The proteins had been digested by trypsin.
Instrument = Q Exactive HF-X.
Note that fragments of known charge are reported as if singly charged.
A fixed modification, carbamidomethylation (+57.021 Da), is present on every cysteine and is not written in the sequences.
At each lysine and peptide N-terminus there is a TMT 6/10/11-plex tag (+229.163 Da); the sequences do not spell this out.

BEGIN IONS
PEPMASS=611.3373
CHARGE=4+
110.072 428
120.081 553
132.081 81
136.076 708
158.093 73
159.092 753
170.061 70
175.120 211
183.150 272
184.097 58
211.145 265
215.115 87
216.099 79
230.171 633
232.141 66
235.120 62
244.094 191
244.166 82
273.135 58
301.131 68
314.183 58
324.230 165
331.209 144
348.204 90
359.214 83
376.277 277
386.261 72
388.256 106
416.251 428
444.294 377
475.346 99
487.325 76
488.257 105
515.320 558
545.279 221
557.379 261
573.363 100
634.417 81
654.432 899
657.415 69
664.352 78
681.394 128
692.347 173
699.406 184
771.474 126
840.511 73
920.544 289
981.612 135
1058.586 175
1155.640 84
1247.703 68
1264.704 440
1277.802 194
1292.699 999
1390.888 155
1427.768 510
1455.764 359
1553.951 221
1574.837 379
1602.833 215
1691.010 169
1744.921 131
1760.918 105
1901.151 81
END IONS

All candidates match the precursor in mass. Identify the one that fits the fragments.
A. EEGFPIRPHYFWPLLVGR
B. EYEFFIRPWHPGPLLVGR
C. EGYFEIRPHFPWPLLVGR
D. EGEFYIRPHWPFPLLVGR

Answer A: EEGFPIRPHYFWPLLVGR.

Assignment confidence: 0.99
Fragment annotation: 110.072 -> immonium H, 120.081 -> immonium F, 136.076 -> immonium Y, 158.093 -> y1-NH3, 159.092 -> immonium W, 175.120 -> y1, 183.150 -> PI-CO internal, 211.145 -> PI internal, 215.115 -> y2-NH3, 230.171 -> intact tag, 232.141 -> y2, 235.120 -> PH internal, 273.135 -> HY-CO internal, 301.131 -> HY internal, 314.183 -> y3-NH3, 324.230 -> PLL internal, 331.209 -> y3, 359.214 -> b1, 444.294 -> y4, 488.257 -> b2, 545.279 -> b3, 557.379 -> y5, 654.432 -> y6, 664.352 -> a4, 692.347 -> b4, 840.511 -> y7, 1058.586 -> b7, 1155.640 -> b8, 1264.704 -> a9, 1292.699 -> b9, 1427.768 -> a10, 1455.764 -> b10, 1574.837 -> a11, 1602.833 -> b11